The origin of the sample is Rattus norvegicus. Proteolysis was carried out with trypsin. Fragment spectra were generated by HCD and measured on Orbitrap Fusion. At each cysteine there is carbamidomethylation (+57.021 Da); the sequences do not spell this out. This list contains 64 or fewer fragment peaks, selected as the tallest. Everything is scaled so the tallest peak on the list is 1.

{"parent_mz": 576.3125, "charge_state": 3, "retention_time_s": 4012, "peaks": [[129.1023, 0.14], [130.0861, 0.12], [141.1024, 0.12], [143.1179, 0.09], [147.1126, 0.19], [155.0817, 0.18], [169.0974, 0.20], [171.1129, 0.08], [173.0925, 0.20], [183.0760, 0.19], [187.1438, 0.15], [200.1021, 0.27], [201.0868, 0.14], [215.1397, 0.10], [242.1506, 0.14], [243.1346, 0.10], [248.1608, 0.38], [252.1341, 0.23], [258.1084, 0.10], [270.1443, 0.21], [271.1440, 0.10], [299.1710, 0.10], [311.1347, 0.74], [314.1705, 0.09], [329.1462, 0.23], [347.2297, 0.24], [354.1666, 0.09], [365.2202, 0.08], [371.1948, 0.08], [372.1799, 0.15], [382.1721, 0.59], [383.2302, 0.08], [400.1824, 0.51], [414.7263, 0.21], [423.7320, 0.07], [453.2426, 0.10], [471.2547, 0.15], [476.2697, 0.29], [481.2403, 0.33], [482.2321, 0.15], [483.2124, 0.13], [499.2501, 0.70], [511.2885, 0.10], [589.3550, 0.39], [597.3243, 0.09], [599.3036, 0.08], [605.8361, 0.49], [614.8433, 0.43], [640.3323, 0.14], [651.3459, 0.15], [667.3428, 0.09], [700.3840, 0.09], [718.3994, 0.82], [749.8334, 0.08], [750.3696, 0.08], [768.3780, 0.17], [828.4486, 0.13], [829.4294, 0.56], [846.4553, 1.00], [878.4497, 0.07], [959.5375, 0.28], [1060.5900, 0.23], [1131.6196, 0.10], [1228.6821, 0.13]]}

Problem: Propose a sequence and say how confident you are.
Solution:
- EAQAVPATLQELEVTK (0.99)

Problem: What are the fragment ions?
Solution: 147.1126 [y1], 248.1608 [y2], 347.2297 [y3], 476.2697 [y4], 589.3550 [y5], 718.3994 [y6], 846.4553 [y7], 423.7320 [y7++], 959.5375 [y8], 1060.5900 [y9], 1131.6196 [y10], 1228.6821 [y11], 614.8433 [y11++], 201.0868 [b2], 329.1462 [b3], 400.1824 [b4], 499.2501 [b5], 667.3428 [b7], 768.3780 [b8], 129.1023 [y1-H2O], 130.0861 [y1-NH3], 700.3840 [y6-H2O], 828.4486 [y7-H2O], 829.4294 [y7-NH3], 414.7263 [y7-H2O++], 605.8361 [y11-H2O++], 183.0760 [b2-H2O], 311.1347 [b3-H2O], 382.1721 [b4-H2O], 481.2403 [b5-H2O], 750.3696 [b8-H2O], 173.0925 [a2], 471.2547 [a5], 141.1024 [PA-CO internal], 143.1179 [AV-CO internal], 169.0974 [PA internal], 171.1129 [AV internal], 187.1438 [TL-CO internal], 200.1021 [AQ internal], 215.1397 [TL internal], 242.1506 [LQ internal], 243.1346 [EL internal], 252.1341 [PAT-H2O internal], 258.1084 [QE internal], 270.1443 [PAT internal], 299.1710 [QAV internal], 371.1948 [LQE internal], 383.2302 [PATL internal], 511.2885 [PATLQ internal], 640.3323 [PATLQE internal]

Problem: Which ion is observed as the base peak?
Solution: The peak at m/z 846.4553 comes from y7, that is, the last 7 residues (QELEVTK), charge 1+.

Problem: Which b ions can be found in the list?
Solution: b2, b3, b4, b5, b7 and b8.

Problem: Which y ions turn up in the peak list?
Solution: y1, y2, y3, y4, y5, y6, y7, y8, y9, y10 and y11.

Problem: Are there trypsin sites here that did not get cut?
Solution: It has none.